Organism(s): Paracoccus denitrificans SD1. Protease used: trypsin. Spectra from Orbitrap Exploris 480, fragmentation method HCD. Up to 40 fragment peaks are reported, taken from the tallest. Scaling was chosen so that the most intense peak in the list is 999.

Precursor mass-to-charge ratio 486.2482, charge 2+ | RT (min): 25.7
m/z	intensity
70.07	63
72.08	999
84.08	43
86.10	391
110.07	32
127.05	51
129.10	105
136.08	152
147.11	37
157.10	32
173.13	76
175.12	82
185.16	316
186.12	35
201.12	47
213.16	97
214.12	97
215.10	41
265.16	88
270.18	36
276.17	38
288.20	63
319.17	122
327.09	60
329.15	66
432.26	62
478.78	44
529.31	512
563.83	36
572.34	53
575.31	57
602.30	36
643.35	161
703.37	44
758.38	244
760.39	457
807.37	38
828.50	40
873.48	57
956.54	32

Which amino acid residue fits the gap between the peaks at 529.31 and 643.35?
The gap is 114.04, which matches asparagine (N), residue mass 114.04.

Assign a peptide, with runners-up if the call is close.
  GGVDNPLGSR	99%

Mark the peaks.
P immonium = 70.07, V immonium = 72.08, L/I immonium = 86.10, internal GV-CO = 129.10, internal GV = 157.10, y1+ = 175.12, a3+ = 186.12, b3+ = 214.12, internal VD = 215.10, y5++ = 265.16, y3+ = 319.17, b4+ = 329.15, y4+ = 432.26, y5+ = 529.31, y6+ = 643.35, y7+ = 758.38
Likely co-fragmented peptide: VLGGAGIETR (2+, m/z 486.78): b2+ = 213.16, b3+ = 270.18, y2+ = 276.17, y5+ = 575.31, y7+ = 703.37, y8+ = 760.39, y9+ = 873.48